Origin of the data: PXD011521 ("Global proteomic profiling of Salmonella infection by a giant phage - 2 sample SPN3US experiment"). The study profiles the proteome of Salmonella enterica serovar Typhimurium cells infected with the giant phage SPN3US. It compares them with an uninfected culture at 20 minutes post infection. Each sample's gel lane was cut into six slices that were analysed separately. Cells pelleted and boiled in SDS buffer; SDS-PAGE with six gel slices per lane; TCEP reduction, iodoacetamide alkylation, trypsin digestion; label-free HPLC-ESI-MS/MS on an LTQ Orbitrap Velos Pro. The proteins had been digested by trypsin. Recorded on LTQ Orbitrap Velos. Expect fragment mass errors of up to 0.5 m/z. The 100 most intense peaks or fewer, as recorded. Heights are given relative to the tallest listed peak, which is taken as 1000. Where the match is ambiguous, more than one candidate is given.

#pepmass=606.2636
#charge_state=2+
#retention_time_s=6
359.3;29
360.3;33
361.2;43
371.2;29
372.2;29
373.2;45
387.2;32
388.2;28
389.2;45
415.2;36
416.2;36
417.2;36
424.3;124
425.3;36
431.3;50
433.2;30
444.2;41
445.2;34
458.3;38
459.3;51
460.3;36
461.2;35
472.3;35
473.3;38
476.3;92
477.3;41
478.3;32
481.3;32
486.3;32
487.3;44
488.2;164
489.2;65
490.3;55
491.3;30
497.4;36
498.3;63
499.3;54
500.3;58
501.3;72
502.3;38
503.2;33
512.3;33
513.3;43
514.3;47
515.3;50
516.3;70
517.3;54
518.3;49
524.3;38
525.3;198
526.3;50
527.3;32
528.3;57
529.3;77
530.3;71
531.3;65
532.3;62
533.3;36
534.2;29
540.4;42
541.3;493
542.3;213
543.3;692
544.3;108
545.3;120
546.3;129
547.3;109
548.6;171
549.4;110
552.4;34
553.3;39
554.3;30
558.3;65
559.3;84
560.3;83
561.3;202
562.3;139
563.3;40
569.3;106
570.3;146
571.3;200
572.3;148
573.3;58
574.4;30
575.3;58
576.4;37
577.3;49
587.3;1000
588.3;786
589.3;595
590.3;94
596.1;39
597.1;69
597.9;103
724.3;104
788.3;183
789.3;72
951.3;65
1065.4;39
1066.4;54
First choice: DRTN(deam)GAGDYNK
Conf.: moderate
Also possible: none close
Observed mass: 1210.513 Da
Peak annotations: y3 (424.3) | y7 (724.3) | b3 (373.2) | b4 (488.2) | b5 (545.3) | b8 (788.3) | b9 (951.3) | b9²⁺ (476.3) | b10 (1065.4) | b5-NH3 (528.3) | y3 isotope (425.3) | b4 isotope (489.2) | b8 isotope (789.3)